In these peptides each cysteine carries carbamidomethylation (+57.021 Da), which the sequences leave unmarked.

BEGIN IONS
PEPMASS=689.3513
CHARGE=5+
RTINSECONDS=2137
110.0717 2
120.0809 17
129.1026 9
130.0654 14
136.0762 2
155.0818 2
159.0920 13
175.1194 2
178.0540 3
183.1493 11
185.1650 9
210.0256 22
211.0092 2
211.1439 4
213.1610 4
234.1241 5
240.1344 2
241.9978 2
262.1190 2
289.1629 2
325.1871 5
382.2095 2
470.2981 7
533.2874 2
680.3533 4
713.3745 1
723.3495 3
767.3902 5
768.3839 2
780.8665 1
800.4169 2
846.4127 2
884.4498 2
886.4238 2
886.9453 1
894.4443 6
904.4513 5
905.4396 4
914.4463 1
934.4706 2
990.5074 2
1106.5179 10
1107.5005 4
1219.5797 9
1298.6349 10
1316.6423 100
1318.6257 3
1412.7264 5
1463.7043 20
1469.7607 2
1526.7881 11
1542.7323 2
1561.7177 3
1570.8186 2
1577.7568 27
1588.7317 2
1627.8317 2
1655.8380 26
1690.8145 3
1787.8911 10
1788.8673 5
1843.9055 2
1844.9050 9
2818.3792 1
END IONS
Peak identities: 110.07 = imm H | 120.08 = imm F | 155.08 = int(GP) | 159.09 = imm W | 175.12 = y(1) | 183.15 = int(PI-CO) | 185.17 = a(2) | 211.14 = int(PI) | 213.16 = b(2) | 234.12 = int(NF-CO) | 262.12 = int(NF) | 289.16 = y(2) | 325.19 = int(PIN) | 382.21 = int(GPIN) | 470.30 = b(4) | 533.29 = y(4) | 680.35 = y(5) | 723.35 = y(12)-H2O++ | 767.39 = y(6) | 780.87 = y(13)-NH3++ | 886.42 = y(7)-H2O | 894.44 = y(15)++ | 904.45 = y(7) | 914.45 = y(16)-NH3++ | 990.51 = b(17)++ | 1106.52 = y(9) | 1219.58 = y(10) | 1298.63 = y(11)-H2O | 1316.64 = y(11) | 1412.73 = b(12) | 1463.70 = y(12) | 1542.73 = y(26)-H2O++ | 1577.76 = y(13) | 1655.84 = b(14) | 1690.81 = y(14) | 1787.89 = y(15) | 1844.91 = y(16)
Peptide call: IVKEPTSEKDVWWGPINFPLSDHSFMINR
Posterior probability: 99%
Close rivals: none
Formula: C159H236N40O44S | Theoretical neutral mass: 3441.7180 Da | Mass error: +0.6 ppm | Share of listed intensity explained: 76% | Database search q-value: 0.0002 | Order not shown by the fragments: I1-V2, K3-E4, P5-W12, S21-D22, M26-I27

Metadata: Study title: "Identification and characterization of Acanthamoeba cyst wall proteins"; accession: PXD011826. The sample under study is from Acanthamoeba castellanii str. Neff. Experimental condition: strain: Neff; material: purified mature cyst walls. Proteolytic enzyme: trypsin.